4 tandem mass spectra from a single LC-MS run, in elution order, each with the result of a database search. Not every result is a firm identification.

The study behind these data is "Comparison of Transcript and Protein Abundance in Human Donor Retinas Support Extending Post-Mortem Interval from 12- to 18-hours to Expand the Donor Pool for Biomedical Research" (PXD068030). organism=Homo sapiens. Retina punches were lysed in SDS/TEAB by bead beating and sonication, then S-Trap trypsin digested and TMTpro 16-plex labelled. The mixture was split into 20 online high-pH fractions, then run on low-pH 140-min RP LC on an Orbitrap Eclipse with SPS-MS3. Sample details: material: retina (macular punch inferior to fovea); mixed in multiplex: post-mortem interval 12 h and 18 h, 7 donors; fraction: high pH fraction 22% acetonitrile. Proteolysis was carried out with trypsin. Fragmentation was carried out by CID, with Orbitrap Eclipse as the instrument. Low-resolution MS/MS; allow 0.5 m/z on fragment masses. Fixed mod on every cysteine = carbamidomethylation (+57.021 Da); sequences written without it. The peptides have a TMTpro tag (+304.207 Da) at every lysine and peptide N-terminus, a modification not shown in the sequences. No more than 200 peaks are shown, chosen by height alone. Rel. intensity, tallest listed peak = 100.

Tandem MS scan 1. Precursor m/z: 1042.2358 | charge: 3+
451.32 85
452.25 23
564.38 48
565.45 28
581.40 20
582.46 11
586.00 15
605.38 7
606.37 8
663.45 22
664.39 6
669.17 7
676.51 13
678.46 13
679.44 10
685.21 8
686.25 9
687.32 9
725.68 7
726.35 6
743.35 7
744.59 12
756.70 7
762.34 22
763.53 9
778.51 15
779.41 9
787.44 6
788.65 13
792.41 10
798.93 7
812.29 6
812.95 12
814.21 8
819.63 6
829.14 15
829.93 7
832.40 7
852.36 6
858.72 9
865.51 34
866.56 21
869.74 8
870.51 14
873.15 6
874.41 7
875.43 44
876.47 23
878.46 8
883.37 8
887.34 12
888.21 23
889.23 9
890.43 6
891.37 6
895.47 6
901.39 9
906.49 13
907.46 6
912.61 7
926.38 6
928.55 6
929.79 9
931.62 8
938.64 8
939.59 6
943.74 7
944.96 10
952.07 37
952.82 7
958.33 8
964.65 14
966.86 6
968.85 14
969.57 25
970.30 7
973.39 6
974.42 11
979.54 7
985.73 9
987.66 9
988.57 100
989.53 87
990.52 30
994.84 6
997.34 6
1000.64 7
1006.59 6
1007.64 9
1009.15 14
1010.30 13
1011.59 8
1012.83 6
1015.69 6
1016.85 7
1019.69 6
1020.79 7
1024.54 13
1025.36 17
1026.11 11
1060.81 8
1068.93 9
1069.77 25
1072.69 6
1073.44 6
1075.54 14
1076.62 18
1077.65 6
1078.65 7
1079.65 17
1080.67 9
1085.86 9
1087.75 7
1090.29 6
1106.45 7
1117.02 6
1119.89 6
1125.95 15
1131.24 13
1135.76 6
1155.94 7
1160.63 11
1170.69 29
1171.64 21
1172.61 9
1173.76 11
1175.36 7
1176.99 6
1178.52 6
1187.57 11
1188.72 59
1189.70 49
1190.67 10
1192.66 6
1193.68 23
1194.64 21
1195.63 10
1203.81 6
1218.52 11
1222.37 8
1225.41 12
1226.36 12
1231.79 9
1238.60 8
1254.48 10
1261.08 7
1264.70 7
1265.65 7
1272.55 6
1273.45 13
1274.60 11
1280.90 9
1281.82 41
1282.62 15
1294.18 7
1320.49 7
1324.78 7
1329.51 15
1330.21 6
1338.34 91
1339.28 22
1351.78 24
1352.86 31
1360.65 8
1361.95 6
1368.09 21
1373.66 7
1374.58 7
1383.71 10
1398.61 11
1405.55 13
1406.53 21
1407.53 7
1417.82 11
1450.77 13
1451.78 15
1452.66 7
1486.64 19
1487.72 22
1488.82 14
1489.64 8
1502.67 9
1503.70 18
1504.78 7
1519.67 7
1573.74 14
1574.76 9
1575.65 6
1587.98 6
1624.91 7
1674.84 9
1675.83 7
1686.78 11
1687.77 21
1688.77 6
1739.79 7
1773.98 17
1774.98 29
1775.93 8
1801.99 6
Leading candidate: ENDVIISIN[Deamidated]GQSVVSANDVSDVIK [likely, 70%] or anything else [long shot, 30%]
Annotation:
451.32 → y1
452.25 → y1 13C
564.38 → y2
663.45 → y3
664.39 → y3 13C
676.51 → y10(2+)
762.34 → b4
763.53 → b4 13C
778.51 → y4
779.41 → y4 13C
788.65 → b12(2+)
865.51 → y5
866.56 → y5 13C
875.43 → b5
876.47 → b5 13C
964.65 → y6
988.57 → b6
1075.54 → b7
1079.65 → y7
1080.67 → y7 13C
1170.69 → b8-18
1188.72 → b8
1189.70 → b8 13C
1193.68 → y8
1194.64 → y8 13C
1231.79 → y21(2+) or b21(2+)
1264.70 → y9
1351.78 → y10
1360.65 → b10
1450.77 → y11
1451.78 → y11 13C
1674.84 → b13
1675.83 → b13 13C
1773.98 → b14

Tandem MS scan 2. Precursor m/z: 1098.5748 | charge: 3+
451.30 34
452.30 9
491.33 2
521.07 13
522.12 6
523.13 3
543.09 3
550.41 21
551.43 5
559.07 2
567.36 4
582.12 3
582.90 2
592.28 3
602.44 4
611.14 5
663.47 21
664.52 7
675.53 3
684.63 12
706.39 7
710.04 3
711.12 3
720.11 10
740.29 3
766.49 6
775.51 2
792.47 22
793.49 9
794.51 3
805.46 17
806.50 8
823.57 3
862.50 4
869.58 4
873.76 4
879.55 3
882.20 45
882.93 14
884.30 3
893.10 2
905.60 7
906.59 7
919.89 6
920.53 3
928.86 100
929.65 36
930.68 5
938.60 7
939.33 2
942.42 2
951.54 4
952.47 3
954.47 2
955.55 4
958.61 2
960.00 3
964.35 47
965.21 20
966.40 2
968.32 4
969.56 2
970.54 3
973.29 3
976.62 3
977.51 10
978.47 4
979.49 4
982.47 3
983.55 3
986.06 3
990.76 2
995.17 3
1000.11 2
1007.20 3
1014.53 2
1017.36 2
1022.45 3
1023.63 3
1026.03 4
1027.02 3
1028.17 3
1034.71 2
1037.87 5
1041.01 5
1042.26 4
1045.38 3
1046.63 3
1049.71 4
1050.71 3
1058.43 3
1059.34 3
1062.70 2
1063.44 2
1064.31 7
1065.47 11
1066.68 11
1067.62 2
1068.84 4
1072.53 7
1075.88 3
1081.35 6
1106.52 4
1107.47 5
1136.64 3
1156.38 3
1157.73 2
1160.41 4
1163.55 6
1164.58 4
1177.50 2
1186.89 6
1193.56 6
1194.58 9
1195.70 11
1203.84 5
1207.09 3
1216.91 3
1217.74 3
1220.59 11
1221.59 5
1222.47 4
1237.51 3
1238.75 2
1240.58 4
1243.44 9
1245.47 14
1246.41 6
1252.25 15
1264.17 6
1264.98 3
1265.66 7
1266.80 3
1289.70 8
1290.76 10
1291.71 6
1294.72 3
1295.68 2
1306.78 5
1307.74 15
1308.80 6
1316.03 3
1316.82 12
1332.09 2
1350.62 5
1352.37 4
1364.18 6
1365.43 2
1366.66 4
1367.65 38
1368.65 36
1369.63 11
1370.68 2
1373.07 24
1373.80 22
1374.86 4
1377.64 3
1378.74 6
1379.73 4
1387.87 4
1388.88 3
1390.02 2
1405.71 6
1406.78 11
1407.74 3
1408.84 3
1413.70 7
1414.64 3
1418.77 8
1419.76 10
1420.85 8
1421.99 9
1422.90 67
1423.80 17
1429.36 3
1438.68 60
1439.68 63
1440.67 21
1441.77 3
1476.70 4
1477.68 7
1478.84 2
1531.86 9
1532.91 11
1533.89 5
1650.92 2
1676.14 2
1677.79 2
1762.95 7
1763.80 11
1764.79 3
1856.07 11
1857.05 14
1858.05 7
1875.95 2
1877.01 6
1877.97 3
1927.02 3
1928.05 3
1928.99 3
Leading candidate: DATNVGDEGGFAPNILEN[Ammonia-loss]SEALELVK [likely, 65%] or anything else [long shot, 35%]
Annotation:
451.30 → y1
452.30 → y1 13C
491.33 → b2
550.41 → y2
551.43 → y2 13C
592.28 → b3
663.47 → y3
664.52 → y3 13C
706.39 → b4
792.47 → y4
793.49 → y4 13C
805.46 → b5
806.50 → b5 13C
862.50 → b6
882.20 → b15(2+)
905.60 → y5
928.86 → y14(2+)
964.35 → y15(2+)
976.62 → y6
977.51 → b7
978.47 → b7 13C
1106.52 → b8
1163.55 → b9
1164.58 → b9 13C
1220.59 → b10
1221.59 → b10 13C
1245.47 → y21(2+)
1289.70 → y9
1367.65 → b11
1368.65 → b11 13C
1373.07 → b24(2+)
1418.77 → y10
1438.68 → b12
1439.68 → b12 13C
1531.86 → y11
1532.91 → y11 13C
1762.95 → b15
1856.07 → y14
1857.05 → y14 13C
1875.95 → b16
1927.02 → y15
1928.05 → y15 13C

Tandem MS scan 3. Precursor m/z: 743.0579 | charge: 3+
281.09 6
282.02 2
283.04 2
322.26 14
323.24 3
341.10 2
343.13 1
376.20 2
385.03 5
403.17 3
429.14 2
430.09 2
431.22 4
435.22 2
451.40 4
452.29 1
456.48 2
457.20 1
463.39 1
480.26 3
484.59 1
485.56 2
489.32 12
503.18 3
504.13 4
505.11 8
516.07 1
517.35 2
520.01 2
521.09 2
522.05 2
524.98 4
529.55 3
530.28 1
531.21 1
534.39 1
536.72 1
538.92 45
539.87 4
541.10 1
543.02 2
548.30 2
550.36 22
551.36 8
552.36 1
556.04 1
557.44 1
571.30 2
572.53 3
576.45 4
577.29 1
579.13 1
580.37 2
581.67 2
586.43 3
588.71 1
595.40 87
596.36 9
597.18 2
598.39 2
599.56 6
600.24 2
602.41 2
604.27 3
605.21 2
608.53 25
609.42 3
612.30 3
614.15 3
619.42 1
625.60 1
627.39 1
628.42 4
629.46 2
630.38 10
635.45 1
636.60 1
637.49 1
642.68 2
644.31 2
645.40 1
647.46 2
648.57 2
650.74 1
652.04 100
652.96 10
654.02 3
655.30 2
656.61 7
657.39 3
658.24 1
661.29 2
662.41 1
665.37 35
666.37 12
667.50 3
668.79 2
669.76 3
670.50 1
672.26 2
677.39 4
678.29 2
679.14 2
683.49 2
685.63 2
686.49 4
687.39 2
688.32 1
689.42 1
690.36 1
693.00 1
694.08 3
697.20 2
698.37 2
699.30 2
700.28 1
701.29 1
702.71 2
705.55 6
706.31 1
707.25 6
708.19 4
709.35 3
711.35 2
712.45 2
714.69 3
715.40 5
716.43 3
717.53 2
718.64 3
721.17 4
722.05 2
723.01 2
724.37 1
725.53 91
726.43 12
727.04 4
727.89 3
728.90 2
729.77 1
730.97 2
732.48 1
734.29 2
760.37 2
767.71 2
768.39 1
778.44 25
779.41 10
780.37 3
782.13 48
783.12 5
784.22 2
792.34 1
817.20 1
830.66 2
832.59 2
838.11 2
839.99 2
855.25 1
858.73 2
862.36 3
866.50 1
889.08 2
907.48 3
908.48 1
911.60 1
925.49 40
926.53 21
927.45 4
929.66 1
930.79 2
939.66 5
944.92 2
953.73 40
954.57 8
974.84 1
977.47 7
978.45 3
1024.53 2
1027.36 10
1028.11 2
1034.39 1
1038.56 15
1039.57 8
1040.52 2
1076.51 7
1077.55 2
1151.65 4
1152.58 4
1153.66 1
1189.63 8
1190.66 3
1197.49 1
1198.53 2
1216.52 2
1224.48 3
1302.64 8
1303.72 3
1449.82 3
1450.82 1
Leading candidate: DQEGQDVLLFIDN[Deamidated]IFR [very likely, 90%]
Mods: deamidation on N13; Organism: Homo sapiens; Order not fixed by the main ion series: D1-Q2, G4-Q5, N13-I14
Annotation:
322.26 → y2
489.32 → b6(2+)
538.92 → b7(2+)
548.30 → b2
550.36 → y4
551.36 → y4 13C
576.45 → y9(2+)
595.40 → b8(2+)
652.04 → b9(2+)
665.37 → y5
666.37 → y5 13C
677.39 → b3
678.29 → b3 13C
725.53 → b10(2+)
778.44 → y6
779.41 → y6 13C
782.13 → b11(2+)
862.36 → b5
907.48 → y7-18
908.48 → y7-18 13C
925.49 → y7
926.53 → y7 13C
953.73 → b14(2+)
977.47 → b6
978.45 → b6 13C
1027.36 → b15(2+)
1038.56 → y8
1039.57 → y8 13C
1076.51 → b7
1077.55 → b7 13C
1151.65 → y9
1189.63 → b8
1190.66 → b8 13C
1302.64 → b9
1303.72 → b9 13C
1449.82 → b10
1450.82 → b10 13C

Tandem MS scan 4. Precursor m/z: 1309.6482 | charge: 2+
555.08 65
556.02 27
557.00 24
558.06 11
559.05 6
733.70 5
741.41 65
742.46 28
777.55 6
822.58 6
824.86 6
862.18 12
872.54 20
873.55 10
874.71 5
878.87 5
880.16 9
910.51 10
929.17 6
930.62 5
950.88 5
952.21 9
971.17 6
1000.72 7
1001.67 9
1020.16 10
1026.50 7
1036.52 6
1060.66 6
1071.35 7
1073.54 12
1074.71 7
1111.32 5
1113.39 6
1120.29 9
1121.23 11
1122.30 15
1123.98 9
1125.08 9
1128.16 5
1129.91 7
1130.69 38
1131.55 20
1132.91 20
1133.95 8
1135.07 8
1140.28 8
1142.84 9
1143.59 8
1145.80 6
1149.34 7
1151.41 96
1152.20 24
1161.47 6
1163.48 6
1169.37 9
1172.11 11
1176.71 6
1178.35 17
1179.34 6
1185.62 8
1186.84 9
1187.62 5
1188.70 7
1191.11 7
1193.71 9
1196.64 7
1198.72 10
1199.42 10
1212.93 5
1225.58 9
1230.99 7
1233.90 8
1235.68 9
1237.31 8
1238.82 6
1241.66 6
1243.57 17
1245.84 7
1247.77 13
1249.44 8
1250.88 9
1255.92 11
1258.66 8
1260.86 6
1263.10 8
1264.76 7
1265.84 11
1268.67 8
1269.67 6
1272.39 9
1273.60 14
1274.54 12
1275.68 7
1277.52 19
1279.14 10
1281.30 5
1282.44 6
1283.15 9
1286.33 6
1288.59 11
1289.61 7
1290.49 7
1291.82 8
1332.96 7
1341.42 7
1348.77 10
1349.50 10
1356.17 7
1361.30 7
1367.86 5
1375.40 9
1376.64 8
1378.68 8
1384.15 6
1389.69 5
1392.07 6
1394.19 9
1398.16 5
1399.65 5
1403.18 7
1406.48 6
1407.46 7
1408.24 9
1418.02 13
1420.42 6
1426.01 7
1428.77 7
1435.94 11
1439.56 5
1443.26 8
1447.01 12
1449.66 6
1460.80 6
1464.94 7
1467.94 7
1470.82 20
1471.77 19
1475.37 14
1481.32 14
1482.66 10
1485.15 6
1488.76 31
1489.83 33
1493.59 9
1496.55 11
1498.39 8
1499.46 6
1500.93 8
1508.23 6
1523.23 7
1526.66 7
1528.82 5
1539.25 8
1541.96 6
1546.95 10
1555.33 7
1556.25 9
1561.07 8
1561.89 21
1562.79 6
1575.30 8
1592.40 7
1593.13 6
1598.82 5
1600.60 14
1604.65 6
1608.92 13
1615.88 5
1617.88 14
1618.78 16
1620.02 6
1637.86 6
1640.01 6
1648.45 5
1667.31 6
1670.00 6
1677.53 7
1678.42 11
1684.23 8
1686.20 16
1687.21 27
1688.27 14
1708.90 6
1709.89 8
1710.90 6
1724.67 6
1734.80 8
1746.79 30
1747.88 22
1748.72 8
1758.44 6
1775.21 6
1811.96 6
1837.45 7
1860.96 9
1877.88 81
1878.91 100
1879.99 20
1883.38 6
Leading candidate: DIETFYNTSIEEMPLNVADL [very likely, 90%]
Mods: only the fixed ones; Organism: Homo sapiens; Order not fixed by the main ion series: D1-F5, P14-L20
Annotation:
741.41 → y7
742.46 → y7 13C
872.54 → y8
873.55 → y8 13C
910.51 → b5
1073.54 → b6
1074.71 → b6 13C
1130.69 → y10
1131.55 → y10 13C
1187.62 → b7
1225.58 → y11-18
1243.57 → y11
1288.59 → b8
1289.61 → b8 13C
1470.82 → b10-18
1488.76 → b10
1489.83 → b10 13C
1617.88 → b11
1618.78 → b11 13C
1708.90 → y15
1746.79 → b12
1747.88 → b12 13C
1877.88 → b13
1878.91 → b13 13C